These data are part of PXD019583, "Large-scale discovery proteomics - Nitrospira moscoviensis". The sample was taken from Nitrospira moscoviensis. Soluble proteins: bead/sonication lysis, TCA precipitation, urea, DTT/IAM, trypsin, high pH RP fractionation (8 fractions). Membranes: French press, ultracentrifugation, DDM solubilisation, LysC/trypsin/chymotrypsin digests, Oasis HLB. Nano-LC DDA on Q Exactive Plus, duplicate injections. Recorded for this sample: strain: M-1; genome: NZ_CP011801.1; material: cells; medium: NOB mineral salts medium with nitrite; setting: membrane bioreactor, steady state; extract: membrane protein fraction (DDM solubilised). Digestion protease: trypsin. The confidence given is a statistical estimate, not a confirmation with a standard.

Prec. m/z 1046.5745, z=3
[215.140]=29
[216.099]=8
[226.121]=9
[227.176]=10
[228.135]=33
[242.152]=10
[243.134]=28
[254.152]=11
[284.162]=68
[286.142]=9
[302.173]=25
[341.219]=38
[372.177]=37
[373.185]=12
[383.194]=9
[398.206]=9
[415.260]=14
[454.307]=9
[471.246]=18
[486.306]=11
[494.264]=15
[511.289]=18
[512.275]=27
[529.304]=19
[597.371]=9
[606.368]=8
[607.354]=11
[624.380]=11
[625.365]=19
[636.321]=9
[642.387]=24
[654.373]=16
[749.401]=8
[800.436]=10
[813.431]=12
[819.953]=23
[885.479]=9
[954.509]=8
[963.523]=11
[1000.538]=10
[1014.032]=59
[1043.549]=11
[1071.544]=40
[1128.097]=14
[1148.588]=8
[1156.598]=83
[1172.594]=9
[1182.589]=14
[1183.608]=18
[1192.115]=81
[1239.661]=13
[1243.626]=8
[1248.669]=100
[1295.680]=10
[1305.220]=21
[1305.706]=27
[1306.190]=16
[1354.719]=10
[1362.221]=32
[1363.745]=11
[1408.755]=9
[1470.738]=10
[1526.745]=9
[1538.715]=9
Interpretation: STLLNIIAGLDTASEGGVLLGGREVSGPGLDR
Assignment confidence: probable
Monoisotopic mass: 3136.6728 Da
Precursor error: +9.2 ppm
Bonds covered: 12 of 31
Organism: Nitrospira moscoviensis
Order taken from the database: S1-L3, A13-E15, G16-E24, V25-R32
Fragment ions:
- y26^2, 1248.669
- y24^2, 1156.598
- y25^2, 1192.115
- b3-H2O, 284.162
- y21^2, 1014.032
- y22^2, 1071.544
- LLN internal, 341.219
- LN internal, 228.135
- y28^2, 1362.221
- TL internal, 215.140
- b5-NH3, 512.275
- b3, 302.173
- b6, 642.387
- y17^2, 819.953
- y27^2, 1305.220
- b5, 529.304
- b6-NH3, 625.365
- y25-NH3^2, 1183.608
- b5-H2O, 511.289
- y12-NH3, 1182.589
- y23^2, 1128.097
- b4, 415.260
- y26-H2O^2, 1239.661
- y20^2, 963.523
- b6-H2O, 624.380
- LL internal, 227.176
- y13-NH3, 1295.680
- IAG internal, 242.152
- y8, 800.436
- PGLD internal, 383.194
- GLD internal, 286.142
- y14-NH3, 1408.755
- LLNI internal, 454.307
- y20-H2O^2, 954.509